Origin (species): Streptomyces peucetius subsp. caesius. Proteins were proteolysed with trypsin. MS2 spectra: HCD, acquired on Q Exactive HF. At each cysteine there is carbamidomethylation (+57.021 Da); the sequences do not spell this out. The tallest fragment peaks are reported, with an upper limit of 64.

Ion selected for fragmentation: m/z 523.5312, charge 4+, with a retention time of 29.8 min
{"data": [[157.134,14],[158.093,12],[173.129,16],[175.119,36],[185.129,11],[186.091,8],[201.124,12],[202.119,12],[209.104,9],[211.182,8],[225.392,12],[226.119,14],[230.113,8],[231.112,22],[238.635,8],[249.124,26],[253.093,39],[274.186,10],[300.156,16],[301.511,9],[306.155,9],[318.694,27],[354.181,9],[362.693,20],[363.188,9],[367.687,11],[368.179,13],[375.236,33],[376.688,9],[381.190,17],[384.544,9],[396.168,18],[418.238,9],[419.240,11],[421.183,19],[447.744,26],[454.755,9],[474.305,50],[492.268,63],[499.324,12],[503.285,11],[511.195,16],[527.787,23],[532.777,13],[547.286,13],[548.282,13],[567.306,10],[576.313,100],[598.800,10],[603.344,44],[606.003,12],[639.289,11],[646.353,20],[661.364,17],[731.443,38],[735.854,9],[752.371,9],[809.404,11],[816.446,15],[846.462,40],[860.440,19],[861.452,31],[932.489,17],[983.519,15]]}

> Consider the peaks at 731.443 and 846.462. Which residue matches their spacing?
Spacing 115.019 -> aspartate (D), residue mass 115.027.

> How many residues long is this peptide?
Residue count: 18.

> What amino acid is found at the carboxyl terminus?
It is arginine (R).

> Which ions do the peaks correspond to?
175.12 y1
274.19 y2
375.24 y3
474.31 y4
603.34 y5
731.44 y6
846.46 y7
983.52 y8
492.27 y8 2+
527.79 y9 2+
576.31 y10 2+
384.54 y10 3+
661.36 y12 2+
809.40 b14 2+
158.09 y1-NH3
567.31 y10-H2O 2+
396.17 b3-H2O
511.20 b4-H2O
639.29 b5-H2O
752.37 b6-H2O
376.69 b6-H2O 2+
249.12 a2
173.13 int VT-CO
201.12 int VT
209.10 int AH
253.09 int HD
306.16 int PAH
381.19 int HDK
419.24 int LPAH
421.18 int PAHD

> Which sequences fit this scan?
- EFHDKLGLPAHDKEVTVR [99%]